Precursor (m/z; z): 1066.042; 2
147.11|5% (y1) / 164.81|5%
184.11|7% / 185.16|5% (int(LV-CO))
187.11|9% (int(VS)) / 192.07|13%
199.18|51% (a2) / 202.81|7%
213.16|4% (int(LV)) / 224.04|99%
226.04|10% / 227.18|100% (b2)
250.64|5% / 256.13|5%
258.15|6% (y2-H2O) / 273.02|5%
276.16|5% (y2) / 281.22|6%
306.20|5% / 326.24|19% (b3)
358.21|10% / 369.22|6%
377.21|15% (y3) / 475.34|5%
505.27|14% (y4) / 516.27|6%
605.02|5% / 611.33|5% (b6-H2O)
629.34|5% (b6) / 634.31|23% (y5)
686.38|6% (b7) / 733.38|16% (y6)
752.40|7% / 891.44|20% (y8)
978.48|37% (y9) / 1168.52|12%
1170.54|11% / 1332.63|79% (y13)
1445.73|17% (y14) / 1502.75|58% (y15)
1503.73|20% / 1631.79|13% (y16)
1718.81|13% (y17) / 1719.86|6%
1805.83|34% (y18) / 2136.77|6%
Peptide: ILVSSEGIN(-nh3)GTVSGTVEQTEK (prob. 70%)

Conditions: The sample analysed here came from Bacillus subtilis subsp. subtilis str. 168. Sample conditions: strain: 168. Protein digestion was performed with trypsin. Spectra were acquired on Q Exactive.